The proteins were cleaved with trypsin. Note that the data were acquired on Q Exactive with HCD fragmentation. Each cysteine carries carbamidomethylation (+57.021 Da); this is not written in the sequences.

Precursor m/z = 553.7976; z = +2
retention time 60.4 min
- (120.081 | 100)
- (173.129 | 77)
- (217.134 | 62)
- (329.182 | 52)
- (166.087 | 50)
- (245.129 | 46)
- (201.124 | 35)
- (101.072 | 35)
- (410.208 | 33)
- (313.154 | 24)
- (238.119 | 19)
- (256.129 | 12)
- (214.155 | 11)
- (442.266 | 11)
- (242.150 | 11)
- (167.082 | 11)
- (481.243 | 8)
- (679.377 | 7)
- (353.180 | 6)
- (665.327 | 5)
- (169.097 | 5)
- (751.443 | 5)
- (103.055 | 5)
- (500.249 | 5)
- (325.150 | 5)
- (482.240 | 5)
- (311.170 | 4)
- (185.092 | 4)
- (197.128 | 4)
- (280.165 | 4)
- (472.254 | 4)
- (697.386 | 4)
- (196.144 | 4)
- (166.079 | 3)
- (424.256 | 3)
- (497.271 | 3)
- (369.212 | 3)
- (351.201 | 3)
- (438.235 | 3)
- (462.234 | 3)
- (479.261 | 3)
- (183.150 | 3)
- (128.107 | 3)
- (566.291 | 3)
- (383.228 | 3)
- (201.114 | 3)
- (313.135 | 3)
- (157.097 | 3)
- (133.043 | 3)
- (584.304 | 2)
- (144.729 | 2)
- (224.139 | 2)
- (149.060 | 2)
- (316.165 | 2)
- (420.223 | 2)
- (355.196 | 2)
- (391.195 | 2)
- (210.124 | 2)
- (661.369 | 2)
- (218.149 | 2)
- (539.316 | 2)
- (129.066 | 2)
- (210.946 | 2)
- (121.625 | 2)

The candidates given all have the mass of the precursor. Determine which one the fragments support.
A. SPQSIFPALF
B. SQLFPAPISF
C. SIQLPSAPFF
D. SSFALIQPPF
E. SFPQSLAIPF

C
Matching the b and y ions to the spectrum gives 3 for A, 2 for B, 10 for C, 1 for D and 1 for E.

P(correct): 99%
Annotated peaks: 120.081 imm(F); 173.129 a2; 217.134 int PF-CO; 329.182 b3; 166.087 y1; 245.129 int PF; 201.124 b2; 101.072 imm(Q); 410.208 y3; 313.154 y2; 238.119 int PSA-H2O; 256.129 int PSA; 214.155 int IQ-CO; 442.266 b4; 242.150 int IQ; 167.082 int PS-H2O; 481.243 y4; 679.377 b7-H2O; 353.180 int PSAP; 665.327 y6; 169.097 int AP; 500.249 int PSAPF; 311.170 b3-H2O; 185.092 int PS; 697.386 b7; 424.256 b4-H2O; 369.212 int LPSA; 157.097 int PS-CO; 316.165 int APF; 539.316 b5